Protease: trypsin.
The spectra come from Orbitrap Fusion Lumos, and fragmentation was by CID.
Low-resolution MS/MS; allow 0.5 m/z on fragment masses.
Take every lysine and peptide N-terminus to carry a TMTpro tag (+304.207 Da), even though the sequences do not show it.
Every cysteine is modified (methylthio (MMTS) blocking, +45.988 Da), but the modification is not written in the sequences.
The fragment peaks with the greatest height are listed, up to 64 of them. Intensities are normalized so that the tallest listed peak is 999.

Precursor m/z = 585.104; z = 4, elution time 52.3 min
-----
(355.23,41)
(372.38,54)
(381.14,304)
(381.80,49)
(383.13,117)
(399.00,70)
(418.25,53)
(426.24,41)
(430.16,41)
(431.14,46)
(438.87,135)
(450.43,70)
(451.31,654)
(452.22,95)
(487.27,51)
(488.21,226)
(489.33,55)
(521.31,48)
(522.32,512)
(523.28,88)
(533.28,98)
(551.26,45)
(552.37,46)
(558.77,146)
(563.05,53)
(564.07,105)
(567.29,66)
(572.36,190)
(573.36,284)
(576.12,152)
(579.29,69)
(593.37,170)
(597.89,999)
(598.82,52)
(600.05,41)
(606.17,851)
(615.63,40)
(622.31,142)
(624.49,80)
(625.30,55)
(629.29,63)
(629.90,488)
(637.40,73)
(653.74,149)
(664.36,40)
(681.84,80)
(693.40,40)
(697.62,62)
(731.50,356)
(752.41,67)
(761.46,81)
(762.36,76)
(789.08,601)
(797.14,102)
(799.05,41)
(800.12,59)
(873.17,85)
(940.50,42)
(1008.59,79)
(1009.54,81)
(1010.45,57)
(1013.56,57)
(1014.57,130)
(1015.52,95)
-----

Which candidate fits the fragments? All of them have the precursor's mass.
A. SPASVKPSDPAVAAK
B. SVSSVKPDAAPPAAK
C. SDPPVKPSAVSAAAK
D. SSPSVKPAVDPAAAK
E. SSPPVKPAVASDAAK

D
Matches among the b and y ions: 10 for A, 8 for B, 8 for C, 17 for D and 6 for E.

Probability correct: 0.99
Identified fragments:
381.14 → y5²⁺
438.87 → y6²⁺
451.31 → y1
452.22 → y1 iso1
488.21 → y7²⁺
522.32 → y2
523.28 → y2 iso1
572.36 → y9²⁺
576.12 → b3
593.37 → y3
597.89 → b6²⁺
664.36 → y4
731.50 → b9²⁺
761.46 → y5
873.17 → b12²⁺